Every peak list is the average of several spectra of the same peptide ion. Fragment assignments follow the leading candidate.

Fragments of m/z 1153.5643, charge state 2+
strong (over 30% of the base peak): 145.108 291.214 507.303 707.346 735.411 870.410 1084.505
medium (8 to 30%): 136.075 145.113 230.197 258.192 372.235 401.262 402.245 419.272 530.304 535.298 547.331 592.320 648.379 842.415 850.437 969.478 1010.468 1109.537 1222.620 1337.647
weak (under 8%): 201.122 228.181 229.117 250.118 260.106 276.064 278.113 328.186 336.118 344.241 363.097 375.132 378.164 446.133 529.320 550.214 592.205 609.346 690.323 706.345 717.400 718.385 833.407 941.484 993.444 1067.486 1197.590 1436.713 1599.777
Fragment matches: [(291.214, "y1"), (419.272, "y2"), (547.331, "y3"), (648.379, "y4"), (735.411, "y5"), (850.437, "y6"), (1010.468, "y7"), (1109.537, "y8"), (1222.620, "y9"), (1337.647, "y10"), (1436.713, "y11"), (1599.777, "y12"), (258.192, "b1"), (372.235, "b2"), (535.298, "b3"), (592.320, "b4"), (707.346, "b5"), (870.410, "b6"), (969.478, "b7"), (1084.505, "b8"), (1197.590, "b9"), (401.262, "y2-18"), (402.245, "y2-17"), (529.320, "y3-18"), (530.304, "y3-17"), (717.400, "y5-18"), (718.385, "y5-17"), (833.407, "y6-17"), (993.444, "y7-17"), (690.323, "b5-17"), (1067.486, "b8-17"), (230.197, "a1"), (344.241, "a2"), (507.303, "a3"), (842.415, "a6"), (941.484, "a7"), (201.122, "int(DI-28)"), (229.117, "int(DI)"), (250.118, "int(NY-28)"), (260.106, "int(VC(cam))"), (276.064, "int(C(cam)D)"), (278.113, "int(NY)"), (328.186, "int(VDI)"), (336.118, "int(YGD)"), (363.097, "int(C(cam)DS)"), (375.132, "int(VC(cam)D)"), (378.164, "int(DYV)"), (136.075, "Imm-Y"), (145.108, "cleaved tag")]
Proposed peptide: (itraq4)-LNYGDYVDIVC(cam)DSTQQK(itraq4) (near certain)
Mods: an iTRAQ 4-plex tag on the N-terminus, carbamidomethylation on C11 and an iTRAQ 4-plex tag on K17
Intensity explained: 96%
Stretches of unproven order: none

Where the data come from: In terms of species, the sample is from Plasmodium falciparum. How were the ions fragmented? By HCD.